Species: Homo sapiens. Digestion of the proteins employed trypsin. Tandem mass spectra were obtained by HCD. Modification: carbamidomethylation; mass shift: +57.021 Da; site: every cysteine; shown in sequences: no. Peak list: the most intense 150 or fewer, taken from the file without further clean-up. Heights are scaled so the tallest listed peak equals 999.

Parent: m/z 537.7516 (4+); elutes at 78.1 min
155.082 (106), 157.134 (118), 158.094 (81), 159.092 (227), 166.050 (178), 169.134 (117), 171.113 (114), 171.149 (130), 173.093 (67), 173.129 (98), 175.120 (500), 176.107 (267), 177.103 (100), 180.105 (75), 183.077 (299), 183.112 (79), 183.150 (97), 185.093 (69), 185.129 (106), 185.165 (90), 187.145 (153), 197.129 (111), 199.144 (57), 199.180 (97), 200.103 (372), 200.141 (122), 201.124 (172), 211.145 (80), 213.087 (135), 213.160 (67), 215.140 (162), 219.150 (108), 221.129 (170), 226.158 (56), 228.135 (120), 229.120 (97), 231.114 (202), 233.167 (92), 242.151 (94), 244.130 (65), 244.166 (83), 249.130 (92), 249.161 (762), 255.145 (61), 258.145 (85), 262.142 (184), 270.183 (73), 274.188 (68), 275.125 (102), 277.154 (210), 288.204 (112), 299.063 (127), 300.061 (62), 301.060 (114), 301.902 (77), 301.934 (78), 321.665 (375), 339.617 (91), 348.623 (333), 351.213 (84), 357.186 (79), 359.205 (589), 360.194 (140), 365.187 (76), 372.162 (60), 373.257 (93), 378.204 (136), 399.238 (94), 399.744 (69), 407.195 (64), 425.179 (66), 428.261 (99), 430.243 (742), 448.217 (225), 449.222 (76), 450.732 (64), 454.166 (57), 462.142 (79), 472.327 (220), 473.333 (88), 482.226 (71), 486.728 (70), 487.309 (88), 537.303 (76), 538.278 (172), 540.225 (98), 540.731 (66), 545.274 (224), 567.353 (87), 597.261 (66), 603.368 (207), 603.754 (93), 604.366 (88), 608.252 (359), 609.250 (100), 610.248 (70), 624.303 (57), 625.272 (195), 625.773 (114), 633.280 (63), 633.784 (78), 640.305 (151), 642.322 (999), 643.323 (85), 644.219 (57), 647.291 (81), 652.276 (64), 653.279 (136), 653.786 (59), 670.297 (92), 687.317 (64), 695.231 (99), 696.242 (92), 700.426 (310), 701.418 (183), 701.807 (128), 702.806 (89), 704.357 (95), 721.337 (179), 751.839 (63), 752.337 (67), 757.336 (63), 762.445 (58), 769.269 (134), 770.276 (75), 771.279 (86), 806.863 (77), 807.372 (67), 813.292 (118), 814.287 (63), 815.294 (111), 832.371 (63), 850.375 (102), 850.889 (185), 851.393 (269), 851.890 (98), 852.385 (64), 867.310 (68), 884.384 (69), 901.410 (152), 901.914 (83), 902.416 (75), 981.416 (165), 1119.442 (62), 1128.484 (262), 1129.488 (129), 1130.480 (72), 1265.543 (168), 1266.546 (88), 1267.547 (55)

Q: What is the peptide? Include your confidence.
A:
1. AQFTAQVHHFMELCWDK, probability 99%

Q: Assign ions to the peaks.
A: 159.092 = imm(W), 183.077 = b2-NH3, 200.103 = b2, 244.130 = y2-H2O, 262.142 = y2, 448.217 = b4, 449.222 = b4 13C, 608.252 = y4, 609.250 = y4 13C, 610.248 = y4 13C2, 633.280 = y9^2+, 633.784 = y9^2+ 13C, 701.807 = y10^2+, 721.337 = y5, 806.863 = y12-NH3^2+, 807.372 = y12-NH3^2+ 13C, 832.371 = y6-H2O, 850.375 = y6, 850.889 = b14^2+, 851.393 = b14^2+ 13C, 851.890 = b14^2+ 13C2, 852.385 = b14^2+ 13C3, 901.410 = y14^2+, 901.914 = y14^2+ 13C, 902.416 = y14^2+ 13C2, 981.416 = y7, 1128.484 = y8, 1129.488 = y8 13C, 1265.543 = y9, 1266.546 = y9 13C, 1267.547 = y9 13C2